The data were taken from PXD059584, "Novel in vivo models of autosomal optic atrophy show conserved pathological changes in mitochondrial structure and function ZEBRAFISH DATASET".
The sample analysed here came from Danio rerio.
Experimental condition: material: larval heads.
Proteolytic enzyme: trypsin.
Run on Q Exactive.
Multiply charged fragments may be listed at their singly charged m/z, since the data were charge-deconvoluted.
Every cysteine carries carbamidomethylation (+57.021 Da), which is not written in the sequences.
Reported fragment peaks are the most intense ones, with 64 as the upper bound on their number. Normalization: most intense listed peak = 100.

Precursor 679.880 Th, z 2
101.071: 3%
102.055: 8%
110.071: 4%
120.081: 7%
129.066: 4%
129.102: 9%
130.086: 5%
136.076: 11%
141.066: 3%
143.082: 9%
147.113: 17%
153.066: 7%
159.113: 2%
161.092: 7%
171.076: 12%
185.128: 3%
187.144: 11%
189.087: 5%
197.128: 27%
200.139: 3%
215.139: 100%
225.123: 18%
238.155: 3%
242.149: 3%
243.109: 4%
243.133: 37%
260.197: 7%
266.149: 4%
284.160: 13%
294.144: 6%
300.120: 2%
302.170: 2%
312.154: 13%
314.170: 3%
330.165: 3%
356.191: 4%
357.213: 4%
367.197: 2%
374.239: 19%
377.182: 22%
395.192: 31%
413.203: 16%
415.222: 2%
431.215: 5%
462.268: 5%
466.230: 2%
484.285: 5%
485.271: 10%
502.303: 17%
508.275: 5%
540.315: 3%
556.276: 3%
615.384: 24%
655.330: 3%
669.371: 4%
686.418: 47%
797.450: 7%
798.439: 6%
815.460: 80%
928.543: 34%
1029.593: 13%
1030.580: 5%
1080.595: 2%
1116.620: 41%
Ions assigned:
immonium Q	101.071
a1	102.055
y1-H2O	129.102
y1-NH3	130.086
y1	147.113
int ST-CO	161.092
int ST-H2O	171.076
int AL	185.128
int ST	189.087
a2	215.139
b2-H2O	225.123
int LQ	242.149
int QN	243.109
b2	243.133
y2	260.197
a3	302.170
b3-H2O	312.154
int LEA	314.170
b3	330.165
int LQN	356.191
y3-NH3	357.213
y3	374.239
b4-H2O	413.203
b4	431.215
y4-H2O	484.285
y4-NH3	485.271
y4	502.303
y5	615.384
b6-H2O	655.330
y6	686.418
y7-H2O	797.450
y7-NH3	798.439
y7	815.460
y8	928.543
y9	1029.593
y10	1116.620
Proposed peptide: ELSTLEALQNLK (confidence 0.99)
Modifications: none
Intensity explained: 75%
Backbone bonds with an ion: 10 of 11
Protein: Acidic leucine-rich nuclear phosphoprotein 32 family member E (anp32e, Q6NUW5)
Location: 102-113
Protein's organism: Danio rerio
Observed mass: 1357.745 Da
Order taken from the database: E1-L2